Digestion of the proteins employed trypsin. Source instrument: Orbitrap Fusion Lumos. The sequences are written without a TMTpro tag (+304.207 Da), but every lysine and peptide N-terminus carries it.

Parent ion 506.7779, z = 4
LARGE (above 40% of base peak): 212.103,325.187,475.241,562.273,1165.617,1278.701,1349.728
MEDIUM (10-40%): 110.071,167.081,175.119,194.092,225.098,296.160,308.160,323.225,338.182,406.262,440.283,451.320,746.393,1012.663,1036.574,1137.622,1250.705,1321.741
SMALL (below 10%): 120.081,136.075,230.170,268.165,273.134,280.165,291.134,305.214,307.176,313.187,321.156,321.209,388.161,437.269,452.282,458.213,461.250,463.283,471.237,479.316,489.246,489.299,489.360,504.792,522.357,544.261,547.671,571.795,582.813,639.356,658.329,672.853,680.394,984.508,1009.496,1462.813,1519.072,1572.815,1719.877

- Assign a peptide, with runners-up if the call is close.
  - FLDRAEELALSHYR (confidence 0.99)

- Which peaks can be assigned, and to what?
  {"110.071": "H immonium", "120.081": "F immonium", "136.075": "Y immonium", "175.119": "y1", "225.098": "internal-SH", "305.214": "cleaved tag", "321.156": "y2-NH3", "338.182": "y2", "388.161": "internal-SHY", "452.282": "b1", "458.213": "y3-NH3", "475.241": "y3", "544.261": "y4-H2O", "562.273": "y4", "658.329": "y5-NH3", "672.853": "y11^2", "680.394": "b3", "746.393": "y6", "1036.574": "b6", "1137.622": "a7", "1165.617": "b7", "1250.705": "a8", "1278.701": "b8", "1321.741": "a9", "1349.728": "b9", "1462.813": "b10", "1572.815": "y13"}

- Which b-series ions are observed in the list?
  b1, b3, b6, b7, b8, b9 and b10.